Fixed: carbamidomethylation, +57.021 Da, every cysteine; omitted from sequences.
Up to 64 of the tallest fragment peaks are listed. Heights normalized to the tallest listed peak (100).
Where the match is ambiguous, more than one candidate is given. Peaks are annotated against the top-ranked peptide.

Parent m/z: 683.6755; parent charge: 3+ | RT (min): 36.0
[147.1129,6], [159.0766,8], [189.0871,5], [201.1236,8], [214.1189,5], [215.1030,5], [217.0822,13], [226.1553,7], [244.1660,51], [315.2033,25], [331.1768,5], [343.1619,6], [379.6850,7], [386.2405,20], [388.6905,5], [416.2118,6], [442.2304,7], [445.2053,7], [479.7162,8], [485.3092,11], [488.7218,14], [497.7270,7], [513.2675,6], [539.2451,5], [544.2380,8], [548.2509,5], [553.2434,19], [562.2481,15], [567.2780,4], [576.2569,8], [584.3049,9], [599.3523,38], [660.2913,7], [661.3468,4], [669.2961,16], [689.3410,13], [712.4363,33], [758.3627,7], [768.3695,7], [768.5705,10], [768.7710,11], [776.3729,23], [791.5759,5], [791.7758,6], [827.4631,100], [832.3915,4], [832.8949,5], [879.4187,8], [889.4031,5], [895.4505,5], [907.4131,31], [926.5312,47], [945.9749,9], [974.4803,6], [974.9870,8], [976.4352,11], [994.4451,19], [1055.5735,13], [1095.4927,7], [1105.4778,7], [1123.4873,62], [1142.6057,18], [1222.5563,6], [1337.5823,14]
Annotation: {"827.4631": "y8", "1123.4873": "b10", "244.1660": "y2", "926.5312": "y9", "599.3523": "y6", "712.4363": "y7", "907.4131": "b8", "315.2033": "y3", "776.3729": "b7", "386.2405": "y4", "553.2434": "b10-H2O++", "994.4451": "b9", "1142.6057": "y11", "669.2961": "b12++", "562.2481": "b10++", "488.7218": "b9-H2O++", "1337.5823": "b12", "1055.5735": "y10", "689.3410": "b6", "217.0822": "internal SE", "485.3092": "y5", "976.4352": "b9-H2O", "945.9749": "y17++", "974.9870": "y18++ iso1", "201.1236": "internal IS", "576.2569": "b5", "879.4187": "a8", "159.0766": "b2", "758.3627": "b7-H2O", "379.6850": "b7-H2O++", "660.2913": "b12-H2O++", "1095.4927": "a10", "442.2304": "internal VDLN", "226.1553": "y2-H2O", "497.7270": "b9++", "1105.4778": "b10-H2O", "445.2053": "b8-H2O++", "1222.5563": "b11", "147.1129": "y1", "343.1619": "internal DLN", "974.4803": "y18++", "895.4505": "y16++", "832.8949": "b15++ iso1", "214.1189": "internal NV", "189.0871": "internal SE-CO", "388.6905": "b7++", "215.1030": "internal VD", "889.4031": "b8-H2O", "832.3915": "b15++", "661.3468": "a6"}
Rank 1: TGTCRISMSEVDLNVAAPK
ID confidence: 99%
Competing matches: -
Calculated mass: 2048.0031 Da | Backbone bonds with an ion: 17 of 18 | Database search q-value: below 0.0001 | Protein: Neuroblast differentiation-associated protein AHNAK (AHNAK, Q09666) | Location: 564-582 | Species: Homo sapiens | Precursor neutral mass: 2048.005 Da

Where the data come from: Species listed for the study: Homo sapiens and Mus musculus. Experimental condition: genotype: JMJD5 catalytically dead mutant. Proteins were cut into peptides with trypsin. The measurements used Orbitrap Fusion Lumos as the mass spectrometer and HCD for fragmentation.